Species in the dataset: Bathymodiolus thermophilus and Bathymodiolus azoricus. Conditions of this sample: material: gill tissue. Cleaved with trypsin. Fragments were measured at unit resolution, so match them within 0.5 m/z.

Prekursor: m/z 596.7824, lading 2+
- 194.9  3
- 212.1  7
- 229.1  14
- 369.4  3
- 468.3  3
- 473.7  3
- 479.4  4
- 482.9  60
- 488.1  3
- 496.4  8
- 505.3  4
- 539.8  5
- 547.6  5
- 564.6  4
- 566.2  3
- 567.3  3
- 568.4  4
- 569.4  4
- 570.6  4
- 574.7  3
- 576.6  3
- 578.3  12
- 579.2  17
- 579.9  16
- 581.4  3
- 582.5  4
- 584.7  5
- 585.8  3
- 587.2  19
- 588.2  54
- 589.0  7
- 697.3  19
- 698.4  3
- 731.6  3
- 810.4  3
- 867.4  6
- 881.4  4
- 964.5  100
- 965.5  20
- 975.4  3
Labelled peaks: 568.4 -> y5, 697.3 -> y6 +E, 810.4 -> y7 +I, 867.4 -> y8 +G, 964.5 -> y9 +P, 482.9 -> y9++, 539.8 -> y10++ +N, 229.1 -> b2 +NN, 496.4 -> b5 +PGI, 212.1 -> b2-NH3, 468.3 -> a5, 698.4 -> y6 isotope, 965.5 -> y9 isotope
Candidates:
1) NNPGIENYSGK 99%
Modified residues: none
Bond coverage: 6 of 10
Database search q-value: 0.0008
Measured neutral mass: 1191.550 Da